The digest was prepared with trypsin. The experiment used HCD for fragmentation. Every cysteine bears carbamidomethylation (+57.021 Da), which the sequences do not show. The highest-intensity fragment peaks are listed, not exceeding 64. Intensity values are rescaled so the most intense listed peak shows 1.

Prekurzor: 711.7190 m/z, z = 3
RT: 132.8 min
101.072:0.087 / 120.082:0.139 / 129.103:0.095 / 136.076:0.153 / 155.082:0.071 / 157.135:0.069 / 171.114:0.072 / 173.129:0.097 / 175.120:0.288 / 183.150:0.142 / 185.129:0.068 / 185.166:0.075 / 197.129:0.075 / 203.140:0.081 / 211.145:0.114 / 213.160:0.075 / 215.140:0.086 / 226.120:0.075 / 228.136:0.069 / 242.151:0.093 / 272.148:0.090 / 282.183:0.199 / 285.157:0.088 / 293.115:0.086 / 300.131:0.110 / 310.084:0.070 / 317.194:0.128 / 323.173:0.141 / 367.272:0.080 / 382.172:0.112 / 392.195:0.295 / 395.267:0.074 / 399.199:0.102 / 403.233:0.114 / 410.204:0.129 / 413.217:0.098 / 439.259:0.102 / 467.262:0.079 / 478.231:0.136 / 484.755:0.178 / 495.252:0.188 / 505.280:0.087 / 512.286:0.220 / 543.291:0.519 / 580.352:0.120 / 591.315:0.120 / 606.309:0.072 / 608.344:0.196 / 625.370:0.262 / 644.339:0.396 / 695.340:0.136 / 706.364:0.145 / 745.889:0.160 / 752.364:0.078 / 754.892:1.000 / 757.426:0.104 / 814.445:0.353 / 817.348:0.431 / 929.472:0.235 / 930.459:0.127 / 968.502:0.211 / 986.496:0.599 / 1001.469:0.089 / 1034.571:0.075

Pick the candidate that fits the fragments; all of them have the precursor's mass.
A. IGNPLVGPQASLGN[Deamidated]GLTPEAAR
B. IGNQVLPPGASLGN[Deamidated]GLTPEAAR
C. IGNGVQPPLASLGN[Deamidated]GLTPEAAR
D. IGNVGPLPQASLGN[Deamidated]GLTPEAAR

It's B: IGNQVLPPGASLGN[Deamidated]GLTPEAAR.

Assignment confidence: 99%
Fragment matches: y1 = 175.120 | y3 = 317.194 | y5 = 543.291 | y5++ = 272.148 | y6 = 644.339 | y7 = 757.426 | y8 = 814.445 | y9 = 929.472 | y10 = 986.496 | y15++ = 706.364 | y16++ = 754.892 | b2 = 171.114 | b3 = 285.157 | b4 = 413.217 | b5 = 512.286 | b6 = 625.370 | b11 = 1034.571 | y16-H2O++ = 745.889 | b6-NH3 = 608.344 | int PG = 155.082 | int LP-CO = 183.150 | int VL-CO = 185.166 | int LT-H2O = 197.129 | int LP = 211.145 | int VL = 213.160 | int LT = 215.140 | int PGA = 226.120 | int QV = 228.136 | int GNQ = 300.131 | int PPGA = 323.173 | int GNQV = 399.199 | int PPGAS = 410.204 | Q immonium = 101.072